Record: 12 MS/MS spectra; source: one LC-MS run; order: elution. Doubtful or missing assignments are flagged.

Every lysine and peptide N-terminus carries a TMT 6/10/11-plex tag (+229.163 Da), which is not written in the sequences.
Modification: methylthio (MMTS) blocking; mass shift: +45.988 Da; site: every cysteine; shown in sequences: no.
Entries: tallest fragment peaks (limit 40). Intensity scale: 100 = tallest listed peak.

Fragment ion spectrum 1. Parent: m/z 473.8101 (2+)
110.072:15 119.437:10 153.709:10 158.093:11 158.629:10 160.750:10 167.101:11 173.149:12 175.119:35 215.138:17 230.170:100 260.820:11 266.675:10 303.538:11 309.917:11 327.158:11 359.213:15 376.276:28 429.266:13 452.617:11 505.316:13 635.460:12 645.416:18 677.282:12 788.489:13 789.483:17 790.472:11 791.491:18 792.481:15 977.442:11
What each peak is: none made
Top hit: not identified

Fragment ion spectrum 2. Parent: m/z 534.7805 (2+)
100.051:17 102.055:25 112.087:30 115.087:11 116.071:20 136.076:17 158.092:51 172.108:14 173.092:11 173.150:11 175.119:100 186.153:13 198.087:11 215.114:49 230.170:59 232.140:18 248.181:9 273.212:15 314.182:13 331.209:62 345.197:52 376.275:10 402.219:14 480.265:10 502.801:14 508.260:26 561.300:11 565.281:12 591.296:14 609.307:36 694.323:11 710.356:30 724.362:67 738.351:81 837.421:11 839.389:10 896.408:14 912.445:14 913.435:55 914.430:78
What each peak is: 175.119 is y1, 232.140 is y2, 331.209 is y3, 561.300 is y5, 724.362 is y6, 345.197 is b1, 508.260 is b2, 609.307 is b3, 738.351 is b4, 837.421 is b5, 158.092 is y1-17, 215.114 is y2-17, 314.182 is y3-17, 591.296 is b3-18, 480.265 is a2, 710.356 is a4, 102.055 is imm E, 112.087 is imm R-17, 136.076 is imm Y, 230.170 is whole tag
Top hit: DYTEVGR (prob. 0.90)
Theoretical neutral mass: 1067.5450 Da; Share of listed intensity explained: 68%

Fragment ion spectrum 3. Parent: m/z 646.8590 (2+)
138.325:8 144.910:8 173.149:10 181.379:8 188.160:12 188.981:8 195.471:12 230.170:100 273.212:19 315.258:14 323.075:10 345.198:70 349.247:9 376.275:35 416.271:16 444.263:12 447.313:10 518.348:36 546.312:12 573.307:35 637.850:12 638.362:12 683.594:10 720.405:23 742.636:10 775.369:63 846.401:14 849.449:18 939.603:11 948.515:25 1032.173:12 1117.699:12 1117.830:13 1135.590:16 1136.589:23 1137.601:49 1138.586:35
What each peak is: 376.275 is y1, 447.313 is y2, 518.348 is y3, 720.405 is y5, 849.449 is y6, 948.515 is y7, 345.198 is b1, 444.263 is b2, 573.307 is b3, 775.369 is b5, 846.401 is b6, 416.271 is a2, 637.850 is precursor-18^2, 230.170 is whole tag
Top hit: DVESDAAK (prob. 0.99)
Theoretical neutral mass: 1291.7025 Da; Share of listed intensity explained: 59%

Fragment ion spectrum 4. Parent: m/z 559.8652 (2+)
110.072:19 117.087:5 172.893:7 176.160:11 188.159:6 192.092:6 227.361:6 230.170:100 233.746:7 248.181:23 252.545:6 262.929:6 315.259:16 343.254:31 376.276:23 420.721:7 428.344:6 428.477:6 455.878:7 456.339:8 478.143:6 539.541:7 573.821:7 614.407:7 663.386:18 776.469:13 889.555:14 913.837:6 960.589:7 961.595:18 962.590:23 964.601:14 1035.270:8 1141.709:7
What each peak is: none made
Top hit: none found

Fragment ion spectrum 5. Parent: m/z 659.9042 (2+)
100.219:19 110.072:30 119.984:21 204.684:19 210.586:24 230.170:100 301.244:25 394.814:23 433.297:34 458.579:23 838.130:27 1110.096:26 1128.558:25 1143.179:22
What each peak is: none made
Top hit: unidentified

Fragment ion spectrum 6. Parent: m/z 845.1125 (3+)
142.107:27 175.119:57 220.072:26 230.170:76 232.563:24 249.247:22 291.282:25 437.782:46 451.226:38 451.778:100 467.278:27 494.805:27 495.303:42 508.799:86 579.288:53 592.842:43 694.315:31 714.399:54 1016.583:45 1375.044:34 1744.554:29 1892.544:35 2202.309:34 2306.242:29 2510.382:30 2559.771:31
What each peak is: 175.119 is y1, 451.226 is y3, 579.288 is y4, 694.315 is y5, 451.778 is b3^2, 1016.583 is b4, 508.799 is b4^2, 592.842 is b6^2, 230.170 is whole tag
Top hit: KWENPAQNTAQLDQFER (prob. 0.90)
Theoretical neutral mass: 2532.3127 Da; Share of listed intensity explained: 49%

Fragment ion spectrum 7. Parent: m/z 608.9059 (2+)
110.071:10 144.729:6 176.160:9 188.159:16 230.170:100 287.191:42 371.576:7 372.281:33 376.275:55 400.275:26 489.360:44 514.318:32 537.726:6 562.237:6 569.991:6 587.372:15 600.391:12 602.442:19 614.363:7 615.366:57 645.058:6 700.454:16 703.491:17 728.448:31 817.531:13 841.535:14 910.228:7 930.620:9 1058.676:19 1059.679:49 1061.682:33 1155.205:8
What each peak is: 376.275 is y1, 489.360 is y2, 602.442 is y3, 703.491 is y4, 817.531 is y5, 930.620 is y6, 287.191 is b1, 400.275 is b2, 514.318 is b3, 615.366 is b4, 728.448 is b5, 841.535 is b6, 372.281 is a2, 587.372 is a4, 700.454 is a5, 600.391 is precursor-17^2, 230.170 is whole tag
Top hit: GLNTILK (prob. 0.95)
Theoretical neutral mass: 1215.7957 Da; Share of listed intensity explained: 73%

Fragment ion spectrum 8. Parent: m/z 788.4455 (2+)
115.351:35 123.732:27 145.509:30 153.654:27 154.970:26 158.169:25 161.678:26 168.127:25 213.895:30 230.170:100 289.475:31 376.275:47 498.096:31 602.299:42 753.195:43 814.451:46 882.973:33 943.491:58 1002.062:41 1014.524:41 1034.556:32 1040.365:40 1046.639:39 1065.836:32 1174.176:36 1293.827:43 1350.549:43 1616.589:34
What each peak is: 376.275 is y1, 602.299 is b3, 814.451 is b5, 943.491 is b6, 1014.524 is b7, 230.170 is whole tag
Top hit: ENEVLEAWK (prob. 0.75)

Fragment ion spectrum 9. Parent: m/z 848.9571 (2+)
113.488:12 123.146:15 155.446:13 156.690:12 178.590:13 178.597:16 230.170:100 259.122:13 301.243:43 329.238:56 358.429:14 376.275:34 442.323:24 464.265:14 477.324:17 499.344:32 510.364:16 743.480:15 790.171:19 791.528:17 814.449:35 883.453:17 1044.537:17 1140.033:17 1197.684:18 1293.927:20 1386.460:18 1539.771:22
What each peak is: none made
Top hit: no confident match

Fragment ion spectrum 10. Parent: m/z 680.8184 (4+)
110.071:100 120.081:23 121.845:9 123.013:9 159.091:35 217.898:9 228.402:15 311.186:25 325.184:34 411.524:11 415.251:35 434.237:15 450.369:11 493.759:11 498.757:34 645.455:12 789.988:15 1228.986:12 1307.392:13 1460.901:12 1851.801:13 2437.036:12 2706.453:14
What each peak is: 415.251 is b2, 325.184 is b4^2, 434.237 is b6^2, 498.757 is b7^2, 110.071 is imm H, 120.081 is imm F, 159.091 is imm W
Top hit: QGPHFAEYLHWDVTEECEVR (prob. 0.60)

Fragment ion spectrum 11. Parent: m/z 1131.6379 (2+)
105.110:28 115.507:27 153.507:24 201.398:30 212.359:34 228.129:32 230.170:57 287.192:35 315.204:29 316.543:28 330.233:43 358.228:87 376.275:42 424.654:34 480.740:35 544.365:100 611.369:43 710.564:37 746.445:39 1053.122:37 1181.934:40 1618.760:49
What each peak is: 376.275 is y1, 544.365 is y3, 746.445 is y5, 287.192 is b1, 358.228 is b2, 611.369 is b5, 330.233 is a2, 230.170 is whole tag
Top hit: GAPGVSVDLNITYMAPAK (prob. 0.90)
Theoretical neutral mass: 2261.2495 Da; Share of listed intensity explained: 49%

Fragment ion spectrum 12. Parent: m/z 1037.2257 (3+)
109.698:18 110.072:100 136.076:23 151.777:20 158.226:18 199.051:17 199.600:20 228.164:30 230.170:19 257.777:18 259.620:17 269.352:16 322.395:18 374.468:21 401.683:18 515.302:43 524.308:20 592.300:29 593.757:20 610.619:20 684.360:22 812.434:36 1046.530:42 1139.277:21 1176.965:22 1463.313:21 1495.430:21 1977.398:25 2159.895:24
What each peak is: 515.302 is b3, 812.434 is b6, 1046.530 is b8, 592.300 is b9^2, 684.360 is b11^2, 110.072 is imm H, 136.076 is imm Y, 230.170 is whole tag
Top hit: LGDPAEYAHLAQTIIENPFLNGEVIR (prob. 0.60)

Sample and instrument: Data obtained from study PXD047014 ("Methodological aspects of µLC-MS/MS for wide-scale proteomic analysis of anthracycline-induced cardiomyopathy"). Organism of origin: Oryctolagus cuniculus. Sample details: strain: New Zealand White; material: left ventricular myocardium; tmt channels: daunorubicin-treated and saline control, 3 animals each. The proteins underwent trypsin digestion. Instrument: Q Exactive; fragmentation: HCD.